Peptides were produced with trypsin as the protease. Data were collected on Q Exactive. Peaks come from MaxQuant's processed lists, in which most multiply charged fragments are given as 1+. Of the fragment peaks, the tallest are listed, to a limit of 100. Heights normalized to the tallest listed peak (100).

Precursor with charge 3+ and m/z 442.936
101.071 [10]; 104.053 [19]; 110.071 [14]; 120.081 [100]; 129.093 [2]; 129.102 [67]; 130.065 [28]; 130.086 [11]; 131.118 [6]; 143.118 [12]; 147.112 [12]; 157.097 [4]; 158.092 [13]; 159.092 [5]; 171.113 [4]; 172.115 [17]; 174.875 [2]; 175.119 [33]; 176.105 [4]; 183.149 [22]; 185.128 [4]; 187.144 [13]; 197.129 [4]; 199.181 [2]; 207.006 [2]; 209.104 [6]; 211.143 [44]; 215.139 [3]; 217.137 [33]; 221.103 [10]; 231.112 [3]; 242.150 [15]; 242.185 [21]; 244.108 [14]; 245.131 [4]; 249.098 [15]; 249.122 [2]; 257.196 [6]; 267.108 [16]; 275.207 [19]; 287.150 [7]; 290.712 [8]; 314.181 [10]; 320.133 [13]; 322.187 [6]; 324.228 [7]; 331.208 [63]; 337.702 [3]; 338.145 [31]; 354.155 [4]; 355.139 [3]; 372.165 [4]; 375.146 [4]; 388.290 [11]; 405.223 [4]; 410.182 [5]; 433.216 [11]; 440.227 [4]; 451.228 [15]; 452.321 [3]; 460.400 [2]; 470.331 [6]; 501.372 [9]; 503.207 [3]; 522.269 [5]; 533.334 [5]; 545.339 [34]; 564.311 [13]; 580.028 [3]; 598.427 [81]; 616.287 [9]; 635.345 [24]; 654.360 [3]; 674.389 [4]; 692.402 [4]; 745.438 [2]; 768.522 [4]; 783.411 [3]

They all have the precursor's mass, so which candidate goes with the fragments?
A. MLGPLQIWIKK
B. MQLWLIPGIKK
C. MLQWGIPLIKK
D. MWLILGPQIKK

C
Matching b and y ions: 4 for A, 4 for B, 7 for C and 3 for D.

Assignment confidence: 0.99
Peak labels:
ion	m/z
imm. Q	101.07
imm. M	104.05
y1-18	129.10
y1-17	130.09
y1	147.11
imm. W	159.09
a2	217.14
b2	245.13
y2-18	257.20
y2	275.21
internal IPL	324.23
internal QWG	372.17
y3	388.29
internal PLIK	452.32
y4	501.37
y5	598.43
b5	616.29